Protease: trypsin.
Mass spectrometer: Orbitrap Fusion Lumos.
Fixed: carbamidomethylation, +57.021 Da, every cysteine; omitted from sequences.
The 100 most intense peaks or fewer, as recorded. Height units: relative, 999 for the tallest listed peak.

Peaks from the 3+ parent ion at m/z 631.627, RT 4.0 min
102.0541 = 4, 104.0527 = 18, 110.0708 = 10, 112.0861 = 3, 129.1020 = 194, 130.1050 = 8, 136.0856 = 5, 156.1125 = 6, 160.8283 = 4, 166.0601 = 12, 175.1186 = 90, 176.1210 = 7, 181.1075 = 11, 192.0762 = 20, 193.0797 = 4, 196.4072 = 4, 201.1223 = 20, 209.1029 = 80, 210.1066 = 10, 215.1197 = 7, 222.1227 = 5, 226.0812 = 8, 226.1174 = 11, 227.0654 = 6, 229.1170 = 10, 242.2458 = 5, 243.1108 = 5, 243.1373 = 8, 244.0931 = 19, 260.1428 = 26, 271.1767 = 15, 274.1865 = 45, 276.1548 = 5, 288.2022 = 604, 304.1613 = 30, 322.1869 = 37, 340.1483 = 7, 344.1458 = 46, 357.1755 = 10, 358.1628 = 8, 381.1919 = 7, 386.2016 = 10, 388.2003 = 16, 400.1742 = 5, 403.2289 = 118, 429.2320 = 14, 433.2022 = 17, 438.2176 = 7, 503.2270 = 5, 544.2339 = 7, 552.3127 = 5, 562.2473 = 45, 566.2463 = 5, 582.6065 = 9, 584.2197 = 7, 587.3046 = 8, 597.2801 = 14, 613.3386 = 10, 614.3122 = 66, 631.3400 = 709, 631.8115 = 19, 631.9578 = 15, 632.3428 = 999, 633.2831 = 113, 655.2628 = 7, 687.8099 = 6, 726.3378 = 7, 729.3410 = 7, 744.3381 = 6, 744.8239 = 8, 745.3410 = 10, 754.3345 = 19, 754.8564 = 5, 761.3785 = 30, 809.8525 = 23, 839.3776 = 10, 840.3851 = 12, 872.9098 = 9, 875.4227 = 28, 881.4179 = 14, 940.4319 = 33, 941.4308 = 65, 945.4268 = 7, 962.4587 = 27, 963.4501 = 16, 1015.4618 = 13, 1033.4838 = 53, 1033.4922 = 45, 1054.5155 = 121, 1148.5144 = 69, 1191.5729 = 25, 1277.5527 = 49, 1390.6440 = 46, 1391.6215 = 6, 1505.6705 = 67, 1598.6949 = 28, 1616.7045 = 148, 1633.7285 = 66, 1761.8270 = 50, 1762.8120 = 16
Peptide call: MKQDLEDASNKAEEER (very high, 99%)
Mods: none
Chemical formula: C75H125N23O32S
Calculated monoisotopic mass: 1891.8582 Da
Cleavages seen: 15 of 15
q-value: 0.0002
Observed mass: 1891.859 Da
Order not shown by the fragments: none
Fragment ions: y1 = 175.1186 | y2 = 304.1613 | y3 = 433.2022 | y4 = 562.2473 | y5 = 633.2831 | y6 = 761.3785 | y6(2+) = 381.1919 | y7 = 875.4227 | y7(2+) = 438.2176 | y8 = 962.4587 | y9 = 1033.4922 | y10 = 1148.5144 | y11 = 1277.5527 | y12 = 1390.6440 | y13 = 1505.6705 | y14 = 1633.7285 | y15 = 1761.8270 | y15(2+) = 881.4179 | b2 = 260.1428 | b3 = 388.2003 | b4 = 503.2270 | y4-H2O = 544.2339 | y8-NH3 = 945.4268 | y10-NH3(2+) = 566.2463 | y13-NH3(2+) = 744.8239 | y14-NH3 = 1616.7045 | y15-NH3(2+) = 872.9098 | b4-H2O(2+) = 243.1108 | int(DLE-H2O) = 340.1483 | int(QDL) = 357.1755 | int(DLE) = 358.1628 | immonium E = 102.0541 | immonium M = 104.0527 | immonium R-NH3 = 112.0861 | y1 M+1 = 176.1210